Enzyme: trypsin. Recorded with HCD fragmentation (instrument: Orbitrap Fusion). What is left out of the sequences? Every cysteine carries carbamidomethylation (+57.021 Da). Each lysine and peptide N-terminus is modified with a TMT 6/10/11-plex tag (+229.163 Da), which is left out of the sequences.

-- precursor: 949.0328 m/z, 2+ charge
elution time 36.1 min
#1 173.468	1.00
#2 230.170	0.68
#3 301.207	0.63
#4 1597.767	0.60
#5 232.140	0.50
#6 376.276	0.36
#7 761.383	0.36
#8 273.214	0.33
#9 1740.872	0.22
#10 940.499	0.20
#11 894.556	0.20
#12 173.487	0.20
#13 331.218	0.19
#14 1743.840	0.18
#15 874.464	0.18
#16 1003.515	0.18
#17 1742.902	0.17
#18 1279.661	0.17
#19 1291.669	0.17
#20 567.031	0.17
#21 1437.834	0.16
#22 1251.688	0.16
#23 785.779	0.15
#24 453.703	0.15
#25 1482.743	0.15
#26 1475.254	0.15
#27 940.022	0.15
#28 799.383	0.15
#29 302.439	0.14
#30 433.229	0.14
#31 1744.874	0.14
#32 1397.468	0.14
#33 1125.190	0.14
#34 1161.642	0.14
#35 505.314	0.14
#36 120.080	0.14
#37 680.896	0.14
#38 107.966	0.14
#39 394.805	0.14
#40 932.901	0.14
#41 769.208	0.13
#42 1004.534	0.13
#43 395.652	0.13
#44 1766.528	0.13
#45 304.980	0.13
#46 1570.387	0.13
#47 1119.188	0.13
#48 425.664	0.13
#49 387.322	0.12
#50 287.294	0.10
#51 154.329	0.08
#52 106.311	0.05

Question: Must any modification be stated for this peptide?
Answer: No, none to report.

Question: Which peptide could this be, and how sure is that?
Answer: TISDDLEYLIEK
Posterior probability: 0.99
Lower-ranked matches: none

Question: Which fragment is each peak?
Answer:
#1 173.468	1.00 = unassigned
#2 230.170	0.68 = cleaved tag
#3 301.207	0.63 = unassigned
#4 1597.767	0.60 = unassigned
#5 232.140	0.50 = unassigned
#6 376.276	0.36 = y1+
#7 761.383	0.36 = b5+
#8 273.214	0.33 = unassigned
#9 1740.872	0.22 = unassigned
#10 940.499	0.20 = unassigned
#11 894.556	0.20 = y5+
#12 173.487	0.20 = unassigned
#13 331.218	0.19 = b1+
#14 1743.840	0.18 = unassigned
#15 874.464	0.18 = b6+
#16 1003.515	0.18 = b7+
#17 1742.902	0.17 = unassigned
#18 1279.661	0.17 = b9+
#19 1291.669	0.17 = unassigned
#20 567.031	0.17 = unassigned
#21 1437.834	0.16 = unassigned
#22 1251.688	0.16 = y8+
#23 785.779	0.15 = unassigned
#24 453.703	0.15 = unassigned
#25 1482.743	0.15 = unassigned
#26 1475.254	0.15 = unassigned
#27 940.022	0.15 = precursor-H2O++
#28 799.383	0.15 = unassigned
#29 302.439	0.14 = unassigned
#30 433.229	0.14 = unassigned
#31 1744.874	0.14 = unassigned
#32 1397.468	0.14 = unassigned
#33 1125.190	0.14 = unassigned
#34 1161.642	0.14 = unassigned
#35 505.314	0.14 = y2+
#36 120.080	0.14 = unassigned
#37 680.896	0.14 = unassigned
#38 107.966	0.14 = unassigned
#39 394.805	0.14 = unassigned
#40 932.901	0.14 = unassigned
#41 769.208	0.13 = unassigned
#42 1004.534	0.13 = unassigned
#43 395.652	0.13 = unassigned
#44 1766.528	0.13 = unassigned
#45 304.980	0.13 = unassigned
#46 1570.387	0.13 = unassigned
#47 1119.188	0.13 = unassigned
#48 425.664	0.13 = unassigned
#49 387.322	0.12 = unassigned
#50 287.294	0.10 = unassigned
#51 154.329	0.08 = unassigned
#52 106.311	0.05 = unassigned

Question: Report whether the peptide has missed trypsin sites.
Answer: Zero missed sites.

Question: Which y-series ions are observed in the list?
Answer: y1, y2, y5 and y8.

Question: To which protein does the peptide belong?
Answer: Low-CO2 inducible protein LCIC (LciC, Q75NZ1), residues 268 to 279.

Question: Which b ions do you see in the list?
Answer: b1, b5, b6, b7 and b9.